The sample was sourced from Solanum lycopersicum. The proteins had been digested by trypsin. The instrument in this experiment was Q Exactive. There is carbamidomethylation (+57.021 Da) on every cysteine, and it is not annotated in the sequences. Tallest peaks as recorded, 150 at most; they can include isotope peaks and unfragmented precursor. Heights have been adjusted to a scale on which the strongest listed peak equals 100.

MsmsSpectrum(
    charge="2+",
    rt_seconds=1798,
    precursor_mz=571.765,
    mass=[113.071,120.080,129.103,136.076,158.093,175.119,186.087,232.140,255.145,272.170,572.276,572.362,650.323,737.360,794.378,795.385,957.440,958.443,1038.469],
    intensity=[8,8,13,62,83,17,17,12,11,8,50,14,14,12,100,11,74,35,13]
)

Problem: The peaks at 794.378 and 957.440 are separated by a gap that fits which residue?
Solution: The step is 163.062; tyrosine (Y) has residue mass 163.063 and matches it.

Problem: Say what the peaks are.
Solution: 136.076 Y immonium, 158.093 a2, 175.119 y1, 186.087 b2, 255.145 y2-NH3, 272.170 y2, 650.323 y5, 737.360 y6, 794.378 y7, 795.385 y7 M+1, 957.440 y8, 958.443 y8 M+1

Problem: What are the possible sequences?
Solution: NAYGSNTYPR
Posterior probability: 99%